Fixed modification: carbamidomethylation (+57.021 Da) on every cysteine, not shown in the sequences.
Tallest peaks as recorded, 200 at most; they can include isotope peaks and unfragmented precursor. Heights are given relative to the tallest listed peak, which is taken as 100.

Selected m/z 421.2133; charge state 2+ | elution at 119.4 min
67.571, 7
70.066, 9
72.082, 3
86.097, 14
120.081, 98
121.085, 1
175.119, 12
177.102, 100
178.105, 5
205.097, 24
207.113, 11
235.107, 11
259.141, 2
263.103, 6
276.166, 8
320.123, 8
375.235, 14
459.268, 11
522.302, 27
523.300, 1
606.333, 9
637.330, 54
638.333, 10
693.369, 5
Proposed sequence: GFDFVTR 0.99
Modified residues: none | Formula: C39H56N10O11 | Monoisotopic mass: 840.4130 Da | Matched intensity: 85% | Cleavages seen: 5 of 6 | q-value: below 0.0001 | From protein: Enzyme (PP_4315, Q88EY5) | Residues: 184-190 | Order taken from the database: G1-F2
What each peak is: 72.082 Imm-V, 120.081 Imm-F, 121.085 Imm-F M+1, 175.119 y1, 177.102 a2, 178.105 a2 M+1, 205.097 b2, 235.107 int. FD-CO, 259.141 y2-NH3, 263.103 int. FD, 276.166 y2, 320.123 b3, 375.235 y3, 522.302 y4, 637.330 y5, 638.333 y5 M+1

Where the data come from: The sample was taken from Pseudomonas putida KT2440. Recorded for this sample: strain: PaW85 (KT2440 isogenic); material: whole cells; genotype: rluA deletion; medium: M9 glucose + casamino acids; time: mid-log phase. Digestion enzyme: trypsin. Data were collected on LTQ Orbitrap XL.